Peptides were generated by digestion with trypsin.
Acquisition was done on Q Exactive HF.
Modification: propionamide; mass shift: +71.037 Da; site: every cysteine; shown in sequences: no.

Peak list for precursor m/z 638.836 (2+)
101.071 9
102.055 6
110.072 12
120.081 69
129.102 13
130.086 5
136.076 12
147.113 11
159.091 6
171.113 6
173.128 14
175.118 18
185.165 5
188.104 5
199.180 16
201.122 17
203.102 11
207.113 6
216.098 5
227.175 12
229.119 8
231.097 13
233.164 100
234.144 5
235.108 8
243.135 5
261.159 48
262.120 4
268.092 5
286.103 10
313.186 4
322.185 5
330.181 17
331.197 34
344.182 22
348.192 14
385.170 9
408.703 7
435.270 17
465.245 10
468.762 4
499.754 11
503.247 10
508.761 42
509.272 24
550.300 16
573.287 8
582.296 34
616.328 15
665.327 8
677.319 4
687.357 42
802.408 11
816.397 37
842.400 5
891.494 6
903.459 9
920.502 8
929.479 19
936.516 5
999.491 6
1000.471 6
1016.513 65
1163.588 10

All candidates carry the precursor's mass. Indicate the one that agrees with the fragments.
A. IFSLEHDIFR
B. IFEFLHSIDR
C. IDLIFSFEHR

A fits best.

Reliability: 99%
Fragment ions: 102.055 is imm. E, 110.072 is imm. H, 120.081 is imm. F, 173.128 is internal-SL-CO, 175.118 is y1, 201.122 is internal-SL, 207.113 is internal-FS-CO, 229.119 is internal-DI, 233.164 is a2, 235.108 is internal-FS, 243.135 is internal-LE, 261.159 is b2, 322.185 is y2, 330.181 is b3-H2O, 344.182 is y5²⁺, 348.192 is b3, 408.703 is y6²⁺, 435.270 is y3, 465.245 is y7²⁺, 499.754 is y8-H2O²⁺, 508.761 is y8²⁺, 550.300 is y4, 573.287 is y9-H2O²⁺, 582.296 is y9²⁺, 687.357 is y5, 816.397 is y6, 842.400 is b7, 929.479 is y7, 999.491 is y8-NH3, 1016.513 is y8, 1163.588 is y9
Looks chimeric with: IFNTWLGDPSK [z=2] - 147.113 is y1, 234.144 is y2, 331.197 is y3, 503.247 is y5, 616.328 is y6, 802.408 is y7, 903.459 is y8